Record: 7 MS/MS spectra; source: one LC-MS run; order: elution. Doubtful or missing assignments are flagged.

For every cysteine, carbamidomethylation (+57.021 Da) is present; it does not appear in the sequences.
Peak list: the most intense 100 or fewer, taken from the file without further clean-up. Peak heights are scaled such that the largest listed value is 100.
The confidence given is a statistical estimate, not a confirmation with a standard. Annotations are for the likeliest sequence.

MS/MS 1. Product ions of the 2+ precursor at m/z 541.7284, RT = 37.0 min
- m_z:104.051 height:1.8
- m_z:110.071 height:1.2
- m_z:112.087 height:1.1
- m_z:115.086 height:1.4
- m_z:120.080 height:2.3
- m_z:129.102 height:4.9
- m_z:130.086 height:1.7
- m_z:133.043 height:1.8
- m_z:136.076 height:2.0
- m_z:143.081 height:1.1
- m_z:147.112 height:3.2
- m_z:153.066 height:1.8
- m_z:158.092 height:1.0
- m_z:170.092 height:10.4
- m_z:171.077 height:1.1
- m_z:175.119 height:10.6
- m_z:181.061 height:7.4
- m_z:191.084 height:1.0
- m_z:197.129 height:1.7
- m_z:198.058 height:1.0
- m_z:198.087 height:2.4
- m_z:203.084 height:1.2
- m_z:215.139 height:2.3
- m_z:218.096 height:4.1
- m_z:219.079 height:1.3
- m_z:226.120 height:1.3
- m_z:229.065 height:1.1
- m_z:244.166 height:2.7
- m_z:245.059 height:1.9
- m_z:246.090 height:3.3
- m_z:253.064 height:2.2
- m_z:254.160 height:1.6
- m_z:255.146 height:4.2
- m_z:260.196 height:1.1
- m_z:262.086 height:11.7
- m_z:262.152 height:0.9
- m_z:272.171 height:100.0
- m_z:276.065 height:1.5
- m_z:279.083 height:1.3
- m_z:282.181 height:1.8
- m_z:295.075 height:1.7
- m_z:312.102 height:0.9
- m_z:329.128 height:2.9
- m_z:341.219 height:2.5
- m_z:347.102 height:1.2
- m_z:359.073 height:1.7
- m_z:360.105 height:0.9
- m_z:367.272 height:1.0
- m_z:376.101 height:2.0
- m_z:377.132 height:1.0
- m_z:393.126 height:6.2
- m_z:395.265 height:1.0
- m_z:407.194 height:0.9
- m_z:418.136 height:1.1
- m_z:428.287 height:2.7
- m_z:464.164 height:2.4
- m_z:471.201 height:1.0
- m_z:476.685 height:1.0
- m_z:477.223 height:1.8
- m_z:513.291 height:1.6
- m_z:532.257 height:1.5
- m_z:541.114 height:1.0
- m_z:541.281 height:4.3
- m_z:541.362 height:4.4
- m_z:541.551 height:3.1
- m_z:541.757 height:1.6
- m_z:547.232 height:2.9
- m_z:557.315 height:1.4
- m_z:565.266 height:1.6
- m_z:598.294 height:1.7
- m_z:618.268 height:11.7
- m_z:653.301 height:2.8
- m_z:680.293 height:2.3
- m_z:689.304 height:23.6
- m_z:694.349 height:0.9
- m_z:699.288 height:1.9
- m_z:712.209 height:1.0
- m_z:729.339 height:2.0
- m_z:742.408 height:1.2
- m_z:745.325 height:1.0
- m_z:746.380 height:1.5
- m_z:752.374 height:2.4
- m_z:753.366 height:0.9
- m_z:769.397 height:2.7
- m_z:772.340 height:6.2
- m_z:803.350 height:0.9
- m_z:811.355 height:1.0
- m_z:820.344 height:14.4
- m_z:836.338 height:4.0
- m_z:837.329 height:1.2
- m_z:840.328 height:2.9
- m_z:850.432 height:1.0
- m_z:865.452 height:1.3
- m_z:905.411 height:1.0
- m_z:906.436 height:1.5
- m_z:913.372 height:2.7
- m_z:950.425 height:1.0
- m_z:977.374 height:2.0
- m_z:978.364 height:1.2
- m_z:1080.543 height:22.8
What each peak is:
- y(1) +K, 147.112
- y(3) +ME, 407.194
- y(5) +SA, 565.266
- y(6) +D, 680.293
- y(7) +C, 840.328
- y(1)-18, 129.102
- y(1)-17, 130.086
- a(2), 215.139
- imm. M, 104.051
- imm. C(cam), 133.043
Best hit: EICDSAMEK (prob. 70%)
Another precursor seems to contribute: NM[Oxidation]MAACDPR, charge 2, m/z 541.21; its peaks: y(1) 175.119, b(2) 262.086, y(2) 272.171, b(3) 393.126, b(4) 464.164, y(4) 547.232, y(5) 618.268, y(6) 689.304, y(7) 820.344

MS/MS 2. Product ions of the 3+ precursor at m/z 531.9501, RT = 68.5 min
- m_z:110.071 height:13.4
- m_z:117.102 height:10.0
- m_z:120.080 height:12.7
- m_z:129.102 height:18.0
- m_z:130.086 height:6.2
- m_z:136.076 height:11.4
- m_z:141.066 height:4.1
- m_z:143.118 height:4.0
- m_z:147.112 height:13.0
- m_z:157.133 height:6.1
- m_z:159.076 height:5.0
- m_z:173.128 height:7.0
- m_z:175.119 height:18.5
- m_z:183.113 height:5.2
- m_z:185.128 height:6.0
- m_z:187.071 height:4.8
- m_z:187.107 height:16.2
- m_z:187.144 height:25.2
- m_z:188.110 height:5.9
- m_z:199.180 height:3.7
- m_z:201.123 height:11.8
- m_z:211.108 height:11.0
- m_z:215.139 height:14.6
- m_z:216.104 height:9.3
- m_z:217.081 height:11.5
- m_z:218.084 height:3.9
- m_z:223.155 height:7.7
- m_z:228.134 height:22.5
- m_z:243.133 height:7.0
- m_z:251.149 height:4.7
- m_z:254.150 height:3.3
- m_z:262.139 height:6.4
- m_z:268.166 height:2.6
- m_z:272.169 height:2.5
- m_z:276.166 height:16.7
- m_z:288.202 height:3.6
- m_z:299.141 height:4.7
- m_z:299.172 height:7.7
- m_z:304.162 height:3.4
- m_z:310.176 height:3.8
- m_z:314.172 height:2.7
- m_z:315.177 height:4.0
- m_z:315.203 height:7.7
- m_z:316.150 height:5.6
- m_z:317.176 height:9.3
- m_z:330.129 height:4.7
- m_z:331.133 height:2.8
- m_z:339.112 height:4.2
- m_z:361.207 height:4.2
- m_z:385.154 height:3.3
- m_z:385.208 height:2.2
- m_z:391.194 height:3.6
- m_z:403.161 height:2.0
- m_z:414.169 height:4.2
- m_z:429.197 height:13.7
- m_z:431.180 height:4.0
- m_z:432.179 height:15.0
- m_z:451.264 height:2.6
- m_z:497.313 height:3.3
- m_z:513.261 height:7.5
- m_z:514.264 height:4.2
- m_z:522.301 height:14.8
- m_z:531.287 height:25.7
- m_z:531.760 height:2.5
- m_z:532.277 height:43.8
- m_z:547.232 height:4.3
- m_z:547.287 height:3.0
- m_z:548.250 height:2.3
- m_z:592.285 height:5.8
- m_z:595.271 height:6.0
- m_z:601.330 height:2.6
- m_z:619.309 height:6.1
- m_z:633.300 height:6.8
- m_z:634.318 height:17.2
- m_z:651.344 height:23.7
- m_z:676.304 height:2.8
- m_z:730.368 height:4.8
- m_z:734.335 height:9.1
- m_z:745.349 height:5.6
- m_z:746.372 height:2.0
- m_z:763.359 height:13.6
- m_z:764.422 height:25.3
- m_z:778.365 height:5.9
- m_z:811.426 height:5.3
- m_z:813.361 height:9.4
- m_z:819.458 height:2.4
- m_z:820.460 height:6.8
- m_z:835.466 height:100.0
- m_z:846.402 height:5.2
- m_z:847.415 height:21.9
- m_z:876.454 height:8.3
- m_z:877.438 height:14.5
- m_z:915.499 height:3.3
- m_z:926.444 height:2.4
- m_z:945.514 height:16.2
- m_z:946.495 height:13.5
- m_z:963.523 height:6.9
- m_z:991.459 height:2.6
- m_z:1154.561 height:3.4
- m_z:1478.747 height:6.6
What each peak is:
- y(1) +R, 175.119
- y(5), 548.250
- y(6) +Q, 676.304
- y(7) +H, 813.361
- y(8) +I, 926.444
- y(9)^2 +V, 513.261
- y(10) +E, 1154.561
- y(11)^2 +I, 634.318
- b(2) +LN, 228.134
- b(2)-17, 211.108
- b(3)-17, 310.176
- b(8)-17^2, 451.264
- imm. H, 110.071
Best hit: LNVIEVIHQDGSNR (prob. 90%)
Mods: none | Calculated mass: 1592.8271 Da | Backbone bonds with an ion: 9 of 13 | Order taken from the database: L1-N2, D10-N13
Another precursor seems to contribute: VQAIEAYLR, charge 2, m/z 531.80; its peaks: y(2) 288.202, b(3) 299.172, y(4) 522.301, y(5) 651.344, y(7) 835.466, y(8) 963.523

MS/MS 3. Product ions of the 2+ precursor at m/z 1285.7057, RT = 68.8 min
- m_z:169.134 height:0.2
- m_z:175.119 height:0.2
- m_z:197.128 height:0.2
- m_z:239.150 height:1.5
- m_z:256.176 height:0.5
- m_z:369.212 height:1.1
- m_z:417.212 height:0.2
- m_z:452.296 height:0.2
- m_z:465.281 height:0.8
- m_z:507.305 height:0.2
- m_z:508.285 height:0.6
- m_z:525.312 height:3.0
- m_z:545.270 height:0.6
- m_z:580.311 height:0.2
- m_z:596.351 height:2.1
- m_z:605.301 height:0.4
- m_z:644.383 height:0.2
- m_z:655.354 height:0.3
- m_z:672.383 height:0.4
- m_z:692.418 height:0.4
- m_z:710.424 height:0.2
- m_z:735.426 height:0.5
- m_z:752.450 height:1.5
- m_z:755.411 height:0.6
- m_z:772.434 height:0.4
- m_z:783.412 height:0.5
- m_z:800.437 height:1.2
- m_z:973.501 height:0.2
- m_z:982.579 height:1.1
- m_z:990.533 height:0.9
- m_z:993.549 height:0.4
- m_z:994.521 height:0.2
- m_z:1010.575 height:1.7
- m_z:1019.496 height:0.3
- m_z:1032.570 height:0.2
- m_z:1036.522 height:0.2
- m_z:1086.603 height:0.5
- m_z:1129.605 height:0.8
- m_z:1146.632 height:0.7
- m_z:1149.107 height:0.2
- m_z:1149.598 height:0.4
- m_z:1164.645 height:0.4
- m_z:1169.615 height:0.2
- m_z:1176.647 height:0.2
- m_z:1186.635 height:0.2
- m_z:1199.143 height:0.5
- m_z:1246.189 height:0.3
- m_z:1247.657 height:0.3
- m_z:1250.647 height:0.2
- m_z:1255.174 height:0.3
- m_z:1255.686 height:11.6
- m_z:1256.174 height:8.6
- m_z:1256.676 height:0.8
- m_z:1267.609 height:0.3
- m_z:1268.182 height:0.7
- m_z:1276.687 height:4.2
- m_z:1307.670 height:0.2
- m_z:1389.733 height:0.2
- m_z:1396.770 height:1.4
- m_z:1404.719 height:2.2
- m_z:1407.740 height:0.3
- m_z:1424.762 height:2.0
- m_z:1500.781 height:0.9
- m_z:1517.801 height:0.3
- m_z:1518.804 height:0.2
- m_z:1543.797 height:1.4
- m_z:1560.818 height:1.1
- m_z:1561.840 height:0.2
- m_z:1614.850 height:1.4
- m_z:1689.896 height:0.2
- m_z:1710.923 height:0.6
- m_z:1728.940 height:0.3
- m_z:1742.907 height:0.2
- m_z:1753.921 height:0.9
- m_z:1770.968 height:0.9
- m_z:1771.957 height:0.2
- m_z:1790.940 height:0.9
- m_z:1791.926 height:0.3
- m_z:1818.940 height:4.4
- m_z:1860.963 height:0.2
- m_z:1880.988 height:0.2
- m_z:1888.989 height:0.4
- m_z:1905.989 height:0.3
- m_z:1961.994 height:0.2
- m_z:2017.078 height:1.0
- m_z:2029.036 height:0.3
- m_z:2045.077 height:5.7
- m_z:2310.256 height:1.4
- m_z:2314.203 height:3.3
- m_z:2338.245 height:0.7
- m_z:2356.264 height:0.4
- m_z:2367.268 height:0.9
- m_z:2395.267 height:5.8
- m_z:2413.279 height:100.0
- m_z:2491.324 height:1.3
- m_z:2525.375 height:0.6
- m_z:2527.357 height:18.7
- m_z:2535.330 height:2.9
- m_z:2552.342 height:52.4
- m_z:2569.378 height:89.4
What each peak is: no assignments
Best hit: unidentified

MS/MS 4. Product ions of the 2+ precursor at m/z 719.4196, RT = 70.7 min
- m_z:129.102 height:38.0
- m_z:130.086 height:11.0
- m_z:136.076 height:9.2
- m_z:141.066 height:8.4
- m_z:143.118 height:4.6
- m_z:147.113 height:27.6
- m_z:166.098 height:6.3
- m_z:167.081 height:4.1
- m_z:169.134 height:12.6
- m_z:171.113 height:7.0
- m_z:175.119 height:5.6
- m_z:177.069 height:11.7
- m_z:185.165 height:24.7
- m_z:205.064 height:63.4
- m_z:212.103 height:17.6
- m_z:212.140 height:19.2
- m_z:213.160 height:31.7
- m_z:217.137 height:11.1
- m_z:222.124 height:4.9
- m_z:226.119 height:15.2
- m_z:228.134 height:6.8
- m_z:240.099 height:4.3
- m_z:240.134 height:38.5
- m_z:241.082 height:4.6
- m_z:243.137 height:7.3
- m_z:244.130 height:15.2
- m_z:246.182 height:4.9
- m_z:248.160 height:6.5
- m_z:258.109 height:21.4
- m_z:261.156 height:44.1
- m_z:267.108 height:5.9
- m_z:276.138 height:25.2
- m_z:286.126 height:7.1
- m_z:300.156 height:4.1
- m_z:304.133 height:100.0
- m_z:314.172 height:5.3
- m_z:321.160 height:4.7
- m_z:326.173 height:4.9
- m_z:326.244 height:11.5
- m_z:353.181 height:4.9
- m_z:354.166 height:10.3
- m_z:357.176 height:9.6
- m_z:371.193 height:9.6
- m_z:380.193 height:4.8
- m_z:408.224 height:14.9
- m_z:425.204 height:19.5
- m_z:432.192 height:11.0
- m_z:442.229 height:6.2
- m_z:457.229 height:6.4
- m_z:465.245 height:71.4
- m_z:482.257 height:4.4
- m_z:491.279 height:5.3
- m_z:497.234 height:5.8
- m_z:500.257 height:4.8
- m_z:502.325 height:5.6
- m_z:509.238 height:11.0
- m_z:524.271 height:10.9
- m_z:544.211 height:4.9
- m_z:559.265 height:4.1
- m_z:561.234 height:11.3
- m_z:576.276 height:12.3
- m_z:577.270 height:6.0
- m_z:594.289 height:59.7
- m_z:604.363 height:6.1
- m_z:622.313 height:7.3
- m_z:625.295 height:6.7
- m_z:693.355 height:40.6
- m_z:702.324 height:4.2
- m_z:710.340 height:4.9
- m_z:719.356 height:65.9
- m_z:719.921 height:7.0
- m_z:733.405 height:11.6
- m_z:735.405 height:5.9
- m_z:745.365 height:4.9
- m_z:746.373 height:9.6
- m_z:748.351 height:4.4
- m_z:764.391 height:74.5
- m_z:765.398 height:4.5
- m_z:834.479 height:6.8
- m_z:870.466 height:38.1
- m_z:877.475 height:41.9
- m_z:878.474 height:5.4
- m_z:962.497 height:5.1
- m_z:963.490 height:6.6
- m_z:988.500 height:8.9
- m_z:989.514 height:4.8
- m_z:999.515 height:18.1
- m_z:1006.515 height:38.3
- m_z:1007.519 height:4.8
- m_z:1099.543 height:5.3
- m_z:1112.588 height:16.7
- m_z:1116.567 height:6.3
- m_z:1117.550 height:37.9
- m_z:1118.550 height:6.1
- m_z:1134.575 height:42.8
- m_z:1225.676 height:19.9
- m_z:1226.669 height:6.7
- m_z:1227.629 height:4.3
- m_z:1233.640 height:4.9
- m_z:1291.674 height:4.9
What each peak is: no assignments
Best hit: unidentified
Part of the spectrum fits: M[Oxidation]GVQEIAVEGFNK, charge 2, m/z 719.36; its peaks: y(1) 147.113, b(2) 205.064, y(2) 261.156, b(3) 304.133, y(3) 408.224, b(4) 432.192, y(4) 465.245, b(5) 561.234, y(5) 594.289, y(6) 693.355, y(7) 764.391, y(8) 877.475, y(9) 1006.515, y(10) 1134.575, y(11) 1233.640

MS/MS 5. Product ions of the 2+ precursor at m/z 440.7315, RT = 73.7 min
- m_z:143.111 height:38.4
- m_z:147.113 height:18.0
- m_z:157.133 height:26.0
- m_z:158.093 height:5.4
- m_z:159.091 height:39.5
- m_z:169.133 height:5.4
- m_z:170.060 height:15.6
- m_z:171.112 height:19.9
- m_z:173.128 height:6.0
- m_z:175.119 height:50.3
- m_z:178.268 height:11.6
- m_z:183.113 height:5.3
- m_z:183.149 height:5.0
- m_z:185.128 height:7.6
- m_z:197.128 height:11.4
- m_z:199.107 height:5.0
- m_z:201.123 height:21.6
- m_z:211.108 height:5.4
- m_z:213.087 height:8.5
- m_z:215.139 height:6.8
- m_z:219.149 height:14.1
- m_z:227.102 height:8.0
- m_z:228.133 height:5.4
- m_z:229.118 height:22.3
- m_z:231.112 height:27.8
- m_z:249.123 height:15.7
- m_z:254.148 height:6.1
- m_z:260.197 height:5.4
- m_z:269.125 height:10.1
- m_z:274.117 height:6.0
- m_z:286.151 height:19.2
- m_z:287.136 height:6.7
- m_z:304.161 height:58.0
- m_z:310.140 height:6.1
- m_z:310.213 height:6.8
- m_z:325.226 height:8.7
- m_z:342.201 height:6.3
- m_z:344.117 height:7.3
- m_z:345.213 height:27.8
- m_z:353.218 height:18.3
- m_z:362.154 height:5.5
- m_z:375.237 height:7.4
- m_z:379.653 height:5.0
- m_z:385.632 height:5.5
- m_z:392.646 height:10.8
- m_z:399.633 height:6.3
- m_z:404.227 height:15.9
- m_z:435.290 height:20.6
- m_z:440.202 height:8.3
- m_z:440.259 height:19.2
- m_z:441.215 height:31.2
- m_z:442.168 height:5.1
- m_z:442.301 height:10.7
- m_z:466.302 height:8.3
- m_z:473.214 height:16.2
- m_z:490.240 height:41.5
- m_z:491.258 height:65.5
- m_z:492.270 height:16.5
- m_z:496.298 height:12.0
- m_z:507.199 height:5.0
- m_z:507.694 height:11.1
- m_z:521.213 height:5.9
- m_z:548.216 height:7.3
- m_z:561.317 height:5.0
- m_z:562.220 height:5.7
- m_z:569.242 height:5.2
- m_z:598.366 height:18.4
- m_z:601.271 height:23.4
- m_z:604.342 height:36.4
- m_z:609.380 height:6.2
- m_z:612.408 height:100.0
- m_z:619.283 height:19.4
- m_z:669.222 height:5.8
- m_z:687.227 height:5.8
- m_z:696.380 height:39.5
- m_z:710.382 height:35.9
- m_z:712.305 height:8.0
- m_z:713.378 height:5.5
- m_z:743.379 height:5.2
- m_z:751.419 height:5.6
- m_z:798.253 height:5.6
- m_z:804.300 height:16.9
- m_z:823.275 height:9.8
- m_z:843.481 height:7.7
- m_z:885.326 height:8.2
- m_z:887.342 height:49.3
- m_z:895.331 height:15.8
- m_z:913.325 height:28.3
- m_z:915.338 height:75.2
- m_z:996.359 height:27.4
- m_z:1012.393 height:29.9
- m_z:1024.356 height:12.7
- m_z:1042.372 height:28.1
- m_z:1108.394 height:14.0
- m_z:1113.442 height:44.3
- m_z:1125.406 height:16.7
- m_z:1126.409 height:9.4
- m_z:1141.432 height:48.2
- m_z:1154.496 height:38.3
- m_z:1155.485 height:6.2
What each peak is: no assignments
Best hit: no reliable match

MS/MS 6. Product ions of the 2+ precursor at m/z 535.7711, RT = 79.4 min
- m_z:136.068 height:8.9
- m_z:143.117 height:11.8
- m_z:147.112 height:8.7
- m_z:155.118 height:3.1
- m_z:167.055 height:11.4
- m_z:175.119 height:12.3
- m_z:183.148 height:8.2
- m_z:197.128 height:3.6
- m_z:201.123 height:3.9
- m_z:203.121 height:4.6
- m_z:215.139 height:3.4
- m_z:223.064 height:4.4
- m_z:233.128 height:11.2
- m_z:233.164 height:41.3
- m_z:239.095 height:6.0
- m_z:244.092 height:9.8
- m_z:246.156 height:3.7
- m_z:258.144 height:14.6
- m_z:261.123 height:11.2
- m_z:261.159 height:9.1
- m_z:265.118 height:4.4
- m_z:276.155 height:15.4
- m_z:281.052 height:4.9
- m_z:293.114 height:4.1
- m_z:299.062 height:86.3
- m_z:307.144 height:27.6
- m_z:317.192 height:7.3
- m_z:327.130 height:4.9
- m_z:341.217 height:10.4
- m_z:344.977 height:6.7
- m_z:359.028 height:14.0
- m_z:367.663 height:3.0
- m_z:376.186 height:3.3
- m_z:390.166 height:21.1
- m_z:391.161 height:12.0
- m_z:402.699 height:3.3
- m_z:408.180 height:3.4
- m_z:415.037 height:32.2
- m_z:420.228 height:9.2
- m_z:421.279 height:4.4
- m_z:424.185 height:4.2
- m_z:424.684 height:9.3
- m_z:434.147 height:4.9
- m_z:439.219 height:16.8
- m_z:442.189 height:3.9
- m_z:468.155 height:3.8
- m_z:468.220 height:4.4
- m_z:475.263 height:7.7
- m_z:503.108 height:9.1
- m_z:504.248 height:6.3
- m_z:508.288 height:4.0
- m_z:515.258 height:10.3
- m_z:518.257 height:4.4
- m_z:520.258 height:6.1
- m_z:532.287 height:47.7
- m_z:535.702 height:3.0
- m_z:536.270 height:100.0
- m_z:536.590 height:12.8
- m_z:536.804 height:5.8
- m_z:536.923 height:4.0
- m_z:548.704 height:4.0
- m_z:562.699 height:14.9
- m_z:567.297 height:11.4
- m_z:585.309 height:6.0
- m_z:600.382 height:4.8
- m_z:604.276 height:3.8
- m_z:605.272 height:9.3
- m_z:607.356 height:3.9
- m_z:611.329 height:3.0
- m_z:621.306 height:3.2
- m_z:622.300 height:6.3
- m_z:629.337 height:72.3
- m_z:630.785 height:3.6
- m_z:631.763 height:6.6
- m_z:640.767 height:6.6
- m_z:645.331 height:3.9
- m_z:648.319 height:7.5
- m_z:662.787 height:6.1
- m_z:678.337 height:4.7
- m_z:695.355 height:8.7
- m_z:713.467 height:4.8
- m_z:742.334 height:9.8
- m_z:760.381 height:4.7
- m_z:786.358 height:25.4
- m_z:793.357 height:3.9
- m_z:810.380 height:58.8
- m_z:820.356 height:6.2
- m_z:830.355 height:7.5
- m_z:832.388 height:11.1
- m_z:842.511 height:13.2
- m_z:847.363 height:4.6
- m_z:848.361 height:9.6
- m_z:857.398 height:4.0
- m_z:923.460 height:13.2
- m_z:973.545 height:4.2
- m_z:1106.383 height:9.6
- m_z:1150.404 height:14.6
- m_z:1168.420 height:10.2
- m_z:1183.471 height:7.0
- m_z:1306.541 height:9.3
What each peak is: no assignments
Best hit: unidentified

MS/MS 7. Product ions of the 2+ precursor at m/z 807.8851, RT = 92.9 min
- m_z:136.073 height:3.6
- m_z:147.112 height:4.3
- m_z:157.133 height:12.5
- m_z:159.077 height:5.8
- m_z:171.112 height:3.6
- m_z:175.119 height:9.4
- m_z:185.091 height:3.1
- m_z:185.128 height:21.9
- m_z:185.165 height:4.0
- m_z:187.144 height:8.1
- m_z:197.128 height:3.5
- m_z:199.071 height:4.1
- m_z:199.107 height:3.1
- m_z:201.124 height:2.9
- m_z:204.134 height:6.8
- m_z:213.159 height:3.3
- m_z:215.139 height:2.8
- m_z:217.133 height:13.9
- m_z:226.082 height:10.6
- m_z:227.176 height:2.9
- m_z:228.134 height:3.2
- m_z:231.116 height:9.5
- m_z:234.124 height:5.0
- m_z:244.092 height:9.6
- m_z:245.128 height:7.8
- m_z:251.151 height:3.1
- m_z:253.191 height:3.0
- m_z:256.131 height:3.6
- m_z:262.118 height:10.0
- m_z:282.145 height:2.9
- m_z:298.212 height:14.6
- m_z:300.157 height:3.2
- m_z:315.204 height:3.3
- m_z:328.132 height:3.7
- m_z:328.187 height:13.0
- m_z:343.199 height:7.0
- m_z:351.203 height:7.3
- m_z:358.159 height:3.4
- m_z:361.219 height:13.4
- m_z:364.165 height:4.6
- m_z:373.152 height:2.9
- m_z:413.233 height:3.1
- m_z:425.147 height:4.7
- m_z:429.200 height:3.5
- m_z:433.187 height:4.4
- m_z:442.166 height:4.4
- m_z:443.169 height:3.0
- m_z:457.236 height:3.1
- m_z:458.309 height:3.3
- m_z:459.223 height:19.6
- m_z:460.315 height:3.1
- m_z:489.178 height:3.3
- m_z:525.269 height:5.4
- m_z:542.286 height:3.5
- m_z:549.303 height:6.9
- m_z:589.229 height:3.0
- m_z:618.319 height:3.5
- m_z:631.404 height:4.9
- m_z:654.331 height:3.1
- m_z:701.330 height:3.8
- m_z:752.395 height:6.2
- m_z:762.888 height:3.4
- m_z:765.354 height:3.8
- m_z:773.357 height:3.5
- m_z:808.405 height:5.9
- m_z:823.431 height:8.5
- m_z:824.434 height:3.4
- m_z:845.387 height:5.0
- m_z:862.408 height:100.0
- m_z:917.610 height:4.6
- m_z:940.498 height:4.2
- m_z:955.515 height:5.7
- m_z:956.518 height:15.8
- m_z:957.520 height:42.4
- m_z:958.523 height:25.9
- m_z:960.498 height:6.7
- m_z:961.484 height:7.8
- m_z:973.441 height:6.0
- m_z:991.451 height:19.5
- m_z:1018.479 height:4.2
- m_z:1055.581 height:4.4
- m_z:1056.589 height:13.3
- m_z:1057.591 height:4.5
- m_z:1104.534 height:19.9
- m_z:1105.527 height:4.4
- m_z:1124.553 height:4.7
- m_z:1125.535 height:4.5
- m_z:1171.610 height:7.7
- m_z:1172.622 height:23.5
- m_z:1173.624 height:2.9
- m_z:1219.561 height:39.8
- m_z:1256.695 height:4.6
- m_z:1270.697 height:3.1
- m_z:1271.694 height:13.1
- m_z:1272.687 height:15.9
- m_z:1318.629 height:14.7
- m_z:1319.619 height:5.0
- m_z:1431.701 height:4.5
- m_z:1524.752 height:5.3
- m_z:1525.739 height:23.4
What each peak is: no assignments
Best hit: unidentified
Part of the spectrum fits: AILVDLEPGTMDSVR, charge 2, m/z 808.42; its peaks: y(1) 175.119, b(2) 185.128, b(3) 298.212, y(3) 361.219, y(7) 765.354, y(8) 862.408, y(9) 991.451, y(10) 1104.534, y(11) 1219.561, y(12) 1318.629

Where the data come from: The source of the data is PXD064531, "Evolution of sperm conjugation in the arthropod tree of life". Conditions of this sample: organism: Cuerna striata; material: spermatostyles (pooled from several males); extract: SDS-PAGE gel slice, in-gel tryptic digest; fraction: gel slice 2. Proteolysis: trypsin. The data come from Orbitrap Fusion Lumos.